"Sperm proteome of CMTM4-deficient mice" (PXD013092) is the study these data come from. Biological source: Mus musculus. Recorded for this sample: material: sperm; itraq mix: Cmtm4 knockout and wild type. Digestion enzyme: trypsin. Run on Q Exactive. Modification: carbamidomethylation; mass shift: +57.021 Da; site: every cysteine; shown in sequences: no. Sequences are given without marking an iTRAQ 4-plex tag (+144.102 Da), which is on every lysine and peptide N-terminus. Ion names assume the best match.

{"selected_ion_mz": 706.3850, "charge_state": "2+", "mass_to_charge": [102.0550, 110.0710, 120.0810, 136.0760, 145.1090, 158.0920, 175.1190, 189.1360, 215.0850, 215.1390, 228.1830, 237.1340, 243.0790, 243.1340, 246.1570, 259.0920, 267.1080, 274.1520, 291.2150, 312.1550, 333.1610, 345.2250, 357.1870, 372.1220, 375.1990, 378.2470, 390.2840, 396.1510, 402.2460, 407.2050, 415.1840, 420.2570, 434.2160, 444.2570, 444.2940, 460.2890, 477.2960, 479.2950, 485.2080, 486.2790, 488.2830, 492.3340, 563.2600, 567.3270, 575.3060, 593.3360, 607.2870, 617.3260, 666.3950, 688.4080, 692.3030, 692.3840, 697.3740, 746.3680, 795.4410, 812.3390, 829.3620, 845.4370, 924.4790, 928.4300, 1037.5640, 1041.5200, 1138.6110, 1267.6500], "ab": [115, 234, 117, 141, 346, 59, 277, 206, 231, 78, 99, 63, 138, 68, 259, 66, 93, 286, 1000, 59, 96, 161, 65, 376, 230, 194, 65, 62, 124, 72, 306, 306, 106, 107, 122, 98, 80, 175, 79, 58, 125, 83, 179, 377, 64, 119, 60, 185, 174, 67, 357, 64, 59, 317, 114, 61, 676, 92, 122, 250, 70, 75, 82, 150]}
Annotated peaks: y1 +K at 291.2150, y2 +E at 420.2570, y3 +F at 567.3270, y4 +V at 666.3950, y5 +E at 795.4410, y6 +E at 924.4790, y7 +L at 1037.5640, y8 +T at 1138.6110, b1 +E at 274.1520, b2 +T at 375.1990, b3 +L at 488.2830, b4 +E at 617.3260, b5 +E at 746.3680, b6 +V at 845.4370, y2-H2O at 402.2460, b2-H2O at 357.1870, a1 at 246.1570, a3 at 460.2890, precursor-H2O^2 at 697.3740, immonium E at 102.0550, immonium F at 120.0810, tag ion at 145.1090
Call: ETLEEVFEK (0.90)
Chemical formula: C58[13C]6H102N12[15N]2O21
Calculated mass: 1410.7486 Da
Precursor error: +4.8 ppm
Backbone bonds with an ion: 8 of 8
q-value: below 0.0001
Protein: Nucleolin (Ncl, P09405)
Protein positions: 501-509
Measured neutral mass: 1410.755 Da
Residues the ladder does not order: none